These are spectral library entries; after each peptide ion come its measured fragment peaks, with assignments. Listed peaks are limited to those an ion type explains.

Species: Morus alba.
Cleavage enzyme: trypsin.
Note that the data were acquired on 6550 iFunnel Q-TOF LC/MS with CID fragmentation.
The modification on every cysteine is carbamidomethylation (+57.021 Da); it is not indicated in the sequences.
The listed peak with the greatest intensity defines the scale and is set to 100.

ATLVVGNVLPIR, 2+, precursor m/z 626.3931
[72.081]=39 "Imm-V", [86.095]=41 "Imm-L/I", [173.089]=32 "b2",
[175.119]=9 "y1", [268.165]=88 "b3-H2O", [286.176]=52 "b3",
[357.246]=22 "a4", [385.249]=73 "b4", [483.808]=8 "y9²⁺",
[484.314]=22 "b5", [498.343]=21 "y4", [540.359]=10 "y10²⁺",
[638.343]=8 "b7-NH3", [711.449]=11 "y6", [754.440]=15 "b8",
[768.471]=100 "y7", [850.518]=9 "b9-NH3", [867.542]=98 "b9",
[966.611]=17 "y9"
Conf.: 0.99

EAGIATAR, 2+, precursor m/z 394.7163
[74.058]=12 "Imm-T", [86.094]=40 "Imm-L/I", [102.054]=3 "a1",
[201.089]=7 "b2", [242.148]=4 "int. AGI", [246.152]=5 "y2",
[258.107]=8 "b3", [330.178]=6 "y3-NH3", [347.201]=17 "y3",
[353.181]=15 "b4-H2O", [385.717]=9 "parent-H2O²⁺", [401.209]=4 "y4-NH3",
[418.240]=100 "y4", [424.216]=4 "b5-H2O", [588.343]=27 "y6"
Conf.: 0.95

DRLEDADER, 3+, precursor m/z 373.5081
[86.097]=51 "Imm-L/I", [88.037]=20 "a1", [102.054]=57 "Imm-E",
[175.117]=12 "y1", [187.069]=25 "int. DA", [245.616]=20 "y4²⁺",
[255.106]=43 "b2-NH3", [257.631]=18 "b4²⁺", [270.192]=19 "int. RL",
[272.134]=61 "b2", [286.153]=7 "y2-H2O", [303.127]=23 "y5²⁺",
[304.162]=74 "y2", [315.146]=20 "b5²⁺", [350.668]=39 "b6²⁺",
[357.220]=29 "a3", [385.217]=20 "b3", [399.176]=20 "b7-H2O²⁺",
[401.168]=21 "y3-H2O", [419.185]=89 "y3", [490.221]=49 "y4",
[514.258]=30 "b4", [605.257]=44 "y5", [611.276]=21 "b5-H2O",
[629.291]=100 "b5"
Conf.: 0.99

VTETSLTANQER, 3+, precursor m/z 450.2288
[72.081]=100 "Imm-V", [74.060]=53 "Imm-T", [86.096]=36 "Imm-L/I",
[87.054]=17 "Imm-N", [173.127]=7 "a2", [175.118]=11 "y1",
[201.123]=37 "b2", [216.615]=20 "y3²⁺", [265.125]=13 "y4-NH3²⁺",
[273.630]=24 "y4²⁺", [287.133]=13 "y2-NH3", [300.638]=14 "y5-NH3²⁺",
[304.162]=17 "y2", [351.168]=7 "y6-NH3²⁺", [359.680]=21 "y6²⁺",
[415.192]=12 "y3-NH3", [432.215]=39 "y3", [500.235]=23 "b5-H2O",
[518.238]=9 "b5", [529.245]=17 "y4-NH3", [546.260]=42 "y4",
[565.778]=14 "y10-H2O²⁺", [600.275]=16 "y5-NH3", [613.323]=9 "b6-H2O",
[616.294]=16 "y11-H2O²⁺", [617.299]=49 "y5", [714.371]=9 "b7-H2O",
[718.341]=14 "y6", [1002.464]=8 "y9-NH3"
Conf.: 0.99

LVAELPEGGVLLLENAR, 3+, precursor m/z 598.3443
[70.065]=9 "Imm-P", [72.080]=41 "Imm-V", [86.096]=100 "Imm-L/I",
[87.098]=2 "Imm-L/I isotope", [143.116]=10 "int. VA-CO", [171.112]=4 "int. VA",
[175.118]=9 "y1", [185.164]=20 "a2", [199.109]=3 "int. PE-CO",
[199.179]=13 "int. LL-CO", [201.088]=5 "int. AE", [213.159]=11 "b2",
[214.120]=3 "int. GGV", [227.100]=4 "int. PE", [227.174]=3 "int. LL",
[246.154]=3 "y2", [284.198]=6 "b3", [301.663]=7 "y5²⁺",
[314.170]=5 "int. AEL", [356.218]=2 "int. LLE", [358.216]=2 "y6²⁺",
[360.196]=11 "y3", [413.241]=9 "b4", [414.750]=2 "y7²⁺",
[440.214]=3 "int. PEGGV", [472.220]=3 "y4-NH3", [489.240]=33 "y4",
[526.321]=6 "b5", [602.323]=45 "y5", [634.354]=9 "y12²⁺",
[715.408]=30 "y6", [811.465]=4 "y7-NH3", [828.502]=11 "y7",
[866.463]=12 "b9", [965.531]=11 "b10", [1078.609]=8 "b11"
Conf.: 0.99